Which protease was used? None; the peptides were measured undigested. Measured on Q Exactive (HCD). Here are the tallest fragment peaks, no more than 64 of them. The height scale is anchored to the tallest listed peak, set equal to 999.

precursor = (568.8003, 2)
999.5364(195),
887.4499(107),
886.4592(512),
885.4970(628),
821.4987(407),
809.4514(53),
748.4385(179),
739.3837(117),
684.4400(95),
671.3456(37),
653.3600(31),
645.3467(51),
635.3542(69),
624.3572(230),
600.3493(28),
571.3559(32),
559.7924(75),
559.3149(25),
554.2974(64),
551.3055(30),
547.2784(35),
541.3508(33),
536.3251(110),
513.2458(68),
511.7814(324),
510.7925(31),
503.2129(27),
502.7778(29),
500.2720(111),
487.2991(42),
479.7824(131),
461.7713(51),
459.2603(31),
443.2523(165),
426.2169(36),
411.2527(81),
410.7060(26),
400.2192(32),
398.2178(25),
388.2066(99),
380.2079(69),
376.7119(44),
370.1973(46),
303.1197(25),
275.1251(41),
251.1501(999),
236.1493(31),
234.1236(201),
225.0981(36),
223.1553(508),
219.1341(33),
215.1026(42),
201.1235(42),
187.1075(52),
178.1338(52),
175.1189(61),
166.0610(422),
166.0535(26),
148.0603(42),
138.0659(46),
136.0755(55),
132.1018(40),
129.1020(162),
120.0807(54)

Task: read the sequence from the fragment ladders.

Precursor m/z 568.8003, charge 2+, neutral mass 1135.586 Da.

y ladder (C-terminus first), start = water + proton (19.018):
y1 175.1189: +156.1011 = R
y? 487.2991: +312.1802 = a stretch of undetermined residues
y? 624.3572: +137.0581 = H
y? 739.3837: +115.0265 = D
y? 886.4592: +147.0755 = F
y? 999.5364: +113.0772 = L/I
From the final y ion to the full peptide (MH+): 137.06 = H

The b ions, taken from the N-terminus, build up from a proton (1.007):
b2 251.1501: +250.1428 = perhaps H + L/I (order unknown)
b3 398.2178: +147.0677 = F
b4 513.2458: +115.0280 = D

Partial sequence: HLFDH<gap 312.1802>R. Leu and Ile weigh the same, so both are written L.

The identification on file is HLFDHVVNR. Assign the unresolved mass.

312.1802 Da is VVN, whose residues add up to 312.180.
Peptide mass: 1135.589 Da (calculated).

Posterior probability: 0.99
Fragment ions: 120.0807 [immonium F], 175.1189 [y1], 223.1553 [a2], 251.1501 [b2], 370.1973 [y6++], 380.2079 [b3-H2O], 398.2178 [b3], 487.2991 [y4], 500.2720 [y8++], 513.2458 [b4], 559.7924 [precursor-H2O++], 624.3572 [y5], 739.3837 [y6], 886.4592 [y7], 999.5364 [y8]